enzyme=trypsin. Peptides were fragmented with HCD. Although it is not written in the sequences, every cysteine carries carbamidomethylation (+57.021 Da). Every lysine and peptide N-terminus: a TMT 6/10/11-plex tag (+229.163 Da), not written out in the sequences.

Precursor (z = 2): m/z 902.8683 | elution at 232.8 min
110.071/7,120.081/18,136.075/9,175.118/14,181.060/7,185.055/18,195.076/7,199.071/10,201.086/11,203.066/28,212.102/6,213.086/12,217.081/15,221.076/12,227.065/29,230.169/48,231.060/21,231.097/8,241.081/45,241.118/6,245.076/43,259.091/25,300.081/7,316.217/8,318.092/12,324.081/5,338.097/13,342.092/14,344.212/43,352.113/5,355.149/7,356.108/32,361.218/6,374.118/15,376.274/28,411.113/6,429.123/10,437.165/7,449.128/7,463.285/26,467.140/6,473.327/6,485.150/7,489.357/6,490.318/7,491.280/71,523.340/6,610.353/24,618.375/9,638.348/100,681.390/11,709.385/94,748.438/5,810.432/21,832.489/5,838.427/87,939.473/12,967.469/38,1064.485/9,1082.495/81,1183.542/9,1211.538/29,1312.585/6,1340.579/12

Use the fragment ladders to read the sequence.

The neutral mass is 1803.722 Da for the 2+ precursor at m/z 902.8683.

Beginning at a proton (1.007), read the b ions from the N-terminus:
b1 344.212: +343.205 = N with the terminal +229.16
b2 491.280: +147.068 = F
b3 638.348: +147.068 = F
b4 709.385: +71.037 = A
b5 838.427: +129.042 = E
b6 967.469: +129.042 = E
b7 1082.495: +115.026 = D
b8 1211.538: +129.043 = E
b9 1340.579: +129.041 = E
From the last b ion up to MH+ less water: 446.14 = a gap, not read here

Combined: NFFAEEDEE<gap 446.14>. These steps give only the mass of each gap.

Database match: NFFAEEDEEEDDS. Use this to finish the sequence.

446.14: EDDS, 446.129 by calculation
The peptide's calculated mass is 1803.716 Da.

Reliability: 99%
Annotated peaks: {"b(3)+": 638.348, "b(4)+": 709.385, "b(5)+": 838.427, "b(7)+": 1082.495, "b(2)+": 491.280, "tag ion": 230.169, "internal EE-H2O": 241.081, "b(1)+": 344.212, "internal ED": 245.076, "b(6)+": 967.469, "internal EED-H2O": 356.108, "b(8)+": 1211.538, "internal ED-H2O": 227.065, "y(2)-H2O+": 203.066, "a(2)+": 463.285, "internal EE": 259.091, "a(3)+": 610.353, "internal DD": 231.060, "a(5)+": 810.432, "imm. F": 120.081, "internal ED-CO": 217.081, "internal EED": 374.118, "y(2)+": 221.076, "y(3)-H2O+": 318.092, "a(6)+": 939.473, "b(9)+": 1340.579, "internal AE": 201.086, "a(4)+": 681.390, "b(7)-H2O+": 1064.485, "a(8)+": 1183.542, "internal EE-CO": 231.097, "a(1)+": 316.217, "a(9)+": 1312.585}